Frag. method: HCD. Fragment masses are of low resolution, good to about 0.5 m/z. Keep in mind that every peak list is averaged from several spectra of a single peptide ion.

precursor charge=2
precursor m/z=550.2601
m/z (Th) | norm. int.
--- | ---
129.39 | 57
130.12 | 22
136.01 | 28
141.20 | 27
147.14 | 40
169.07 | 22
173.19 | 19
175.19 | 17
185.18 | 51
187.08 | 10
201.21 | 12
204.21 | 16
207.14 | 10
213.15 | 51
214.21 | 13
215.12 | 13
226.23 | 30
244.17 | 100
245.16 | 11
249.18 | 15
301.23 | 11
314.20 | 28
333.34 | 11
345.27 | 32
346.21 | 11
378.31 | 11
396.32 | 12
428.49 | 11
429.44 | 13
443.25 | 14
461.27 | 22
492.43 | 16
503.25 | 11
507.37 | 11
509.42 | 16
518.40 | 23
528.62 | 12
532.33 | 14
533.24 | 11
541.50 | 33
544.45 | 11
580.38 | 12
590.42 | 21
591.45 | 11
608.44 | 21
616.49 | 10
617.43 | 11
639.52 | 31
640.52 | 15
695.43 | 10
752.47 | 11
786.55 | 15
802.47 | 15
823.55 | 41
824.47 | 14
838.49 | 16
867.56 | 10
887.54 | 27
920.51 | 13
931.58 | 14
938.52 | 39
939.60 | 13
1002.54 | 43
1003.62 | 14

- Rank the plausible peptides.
  PDTM(ox)FFTPK
Posterior probability: 99%

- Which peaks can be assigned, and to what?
  130.12  y1-NH3
147.14  y1
185.18  a2
213.15  b2
226.23  y2-H2O
244.17  y2
314.20  b3
345.27  y3
443.25  b4-H2O
461.27  b4
492.43  y4
541.50  prec-H2O 2+
608.44  b5
639.52  y5
640.52  y5 M+1
786.55  y6
838.49  b7-H2O
887.54  y7
1002.54  y8
1003.62  y8 M+1

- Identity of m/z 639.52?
  m/z 639.52, ion y5, the last 5 residues (FFTPK), charge 1+.